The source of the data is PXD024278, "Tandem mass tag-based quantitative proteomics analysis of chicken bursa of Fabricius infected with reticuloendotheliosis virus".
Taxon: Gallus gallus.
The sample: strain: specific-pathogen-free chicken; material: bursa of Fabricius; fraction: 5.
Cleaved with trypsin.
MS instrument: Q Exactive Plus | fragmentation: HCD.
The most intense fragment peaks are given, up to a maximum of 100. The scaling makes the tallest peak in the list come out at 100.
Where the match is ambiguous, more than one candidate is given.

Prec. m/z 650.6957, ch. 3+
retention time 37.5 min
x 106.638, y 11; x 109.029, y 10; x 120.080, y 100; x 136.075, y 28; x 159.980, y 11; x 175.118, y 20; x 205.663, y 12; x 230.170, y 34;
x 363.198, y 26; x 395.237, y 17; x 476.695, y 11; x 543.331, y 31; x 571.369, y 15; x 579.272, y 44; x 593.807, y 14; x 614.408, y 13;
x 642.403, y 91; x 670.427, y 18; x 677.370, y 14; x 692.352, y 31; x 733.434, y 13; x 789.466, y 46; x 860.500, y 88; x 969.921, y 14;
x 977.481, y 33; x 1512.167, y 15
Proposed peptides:
1. (tmt)-LAEVFALGEVLTDTSR - 99%
Chemical formula: C84[13C]4H145N20[15N]O28; Theoretical neutral mass: 1949.0672 Da; Explained intensity: 72%; Bond coverage: 9 of 15; Order not shown by the fragments: L1-E3, G8-V10, T12-D13, T14-S15
Explained peaks: 120.080 (F immonium), 175.118 (y1), 230.170 (tag ion), 363.198 (y3), 543.331 (b3), 579.272 (y5), 642.403 (b4), 692.352 (y6), 789.466 (b5), 860.500 (b6), 977.481 (y9)